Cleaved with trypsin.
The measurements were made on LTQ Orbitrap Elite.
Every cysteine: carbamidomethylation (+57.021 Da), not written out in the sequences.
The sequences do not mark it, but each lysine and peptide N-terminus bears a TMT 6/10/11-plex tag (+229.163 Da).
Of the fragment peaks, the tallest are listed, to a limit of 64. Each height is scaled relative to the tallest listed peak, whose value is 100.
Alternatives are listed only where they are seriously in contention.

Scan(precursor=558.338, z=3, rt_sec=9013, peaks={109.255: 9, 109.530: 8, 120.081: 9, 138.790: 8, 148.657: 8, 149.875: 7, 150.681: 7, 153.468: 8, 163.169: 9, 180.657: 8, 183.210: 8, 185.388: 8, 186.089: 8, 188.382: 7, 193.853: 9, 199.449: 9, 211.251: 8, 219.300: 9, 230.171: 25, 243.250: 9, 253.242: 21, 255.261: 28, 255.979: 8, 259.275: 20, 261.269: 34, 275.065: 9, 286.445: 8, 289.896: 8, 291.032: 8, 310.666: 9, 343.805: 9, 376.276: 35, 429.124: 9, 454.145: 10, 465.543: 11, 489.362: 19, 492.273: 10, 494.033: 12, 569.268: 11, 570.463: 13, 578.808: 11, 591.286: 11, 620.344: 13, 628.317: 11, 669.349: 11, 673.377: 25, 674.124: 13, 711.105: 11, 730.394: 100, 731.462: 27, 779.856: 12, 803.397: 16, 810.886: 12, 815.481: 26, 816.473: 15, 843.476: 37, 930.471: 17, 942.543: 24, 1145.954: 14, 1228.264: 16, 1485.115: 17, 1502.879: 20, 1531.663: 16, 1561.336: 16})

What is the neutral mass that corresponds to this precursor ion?
1671.992 Da, the result of (m/z minus 1.00728) times 3.

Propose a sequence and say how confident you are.
QSLDGLVNQLK (99%)

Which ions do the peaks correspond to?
[(230.17, "tag ion"), (376.28, "y1"), (489.36, "y2"), (673.38, "b4"), (730.39, "b5"), (731.46, "y4"), (815.48, "a6"), (843.48, "b6"), (942.54, "b7")]

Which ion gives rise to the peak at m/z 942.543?
The signal at m/z 942.543 is annotated b7: the first 7 residues (QSLDGLV), charge 1+.

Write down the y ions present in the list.
y1, y2 and y4.

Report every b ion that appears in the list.
b4, b5, b6 and b7.